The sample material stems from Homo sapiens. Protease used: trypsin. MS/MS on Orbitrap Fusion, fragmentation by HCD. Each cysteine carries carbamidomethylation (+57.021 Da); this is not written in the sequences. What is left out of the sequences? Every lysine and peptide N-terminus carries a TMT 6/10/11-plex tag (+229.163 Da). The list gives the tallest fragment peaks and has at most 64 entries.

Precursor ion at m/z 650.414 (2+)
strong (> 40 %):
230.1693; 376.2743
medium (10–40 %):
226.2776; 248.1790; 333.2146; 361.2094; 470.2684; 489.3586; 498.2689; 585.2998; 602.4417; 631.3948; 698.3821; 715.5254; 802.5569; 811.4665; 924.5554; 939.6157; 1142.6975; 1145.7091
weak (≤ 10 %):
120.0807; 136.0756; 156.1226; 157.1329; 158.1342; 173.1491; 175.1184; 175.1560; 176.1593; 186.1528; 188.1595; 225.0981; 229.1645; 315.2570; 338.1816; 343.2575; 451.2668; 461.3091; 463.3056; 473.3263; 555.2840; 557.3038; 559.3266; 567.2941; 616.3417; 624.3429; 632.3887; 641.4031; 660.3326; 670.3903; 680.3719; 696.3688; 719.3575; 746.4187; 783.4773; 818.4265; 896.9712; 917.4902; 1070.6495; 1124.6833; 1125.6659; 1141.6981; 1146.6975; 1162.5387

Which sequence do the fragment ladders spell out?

The neutral mass of the precursor (m/z 650.414, 2+) is 1298.813 Da.

y ladder as read from the C-terminus, with water plus a proton (19.018) as the base:
y1 376.2743: +357.2565 = K(+229.16)
y2 489.3586: +113.0843 = L/I
y3 602.4417: +113.0831 = L/I
y4 715.5254: +113.0837 = L/I
y5 802.5569: +87.0315 = S
y6 939.6157: +137.0588 = H
Gap from the last y ion to MH+: 360.21 = M with the terminal +229.16

b series, N-terminal residue first, counted from a proton (1.007):
b1 361.2094: +360.2021 = M with the terminal +229.16
b2 498.2689: +137.0595 = H
b3 585.2998: +87.0309 = S
b4 698.3821: +113.0823 = L/I
b5 811.4665: +113.0844 = L/I
b6 924.5554: +113.0889 = L/I
MH+ - H2O - last b ion: 357.25 = K(+229.16)

The spectrum matches MHSLLIK, whose calculated mass is 1298.815 Da. Note that the steps do not separate L from I.

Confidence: 99%
What each peak is:
y1: 376.2743
y2: 489.3586
y3: 602.4417
y4: 715.5254
y5: 802.5569
y6: 939.6157
b1: 361.2094
b2: 498.2689
b3: 585.2998
b4: 698.3821
b5: 811.4665
b6: 924.5554
y6-H2O++: 461.3091
b3-H2O: 567.2941
b4-H2O: 680.3719
a1: 333.2146
a2: 470.2684
a3: 557.3038
a4: 670.3903
a5: 783.4773
precursor-H2O++: 641.4031
int. HS: 225.0981
int. HSL: 338.1816
int. HSLL: 451.2668
tag ion: 230.1693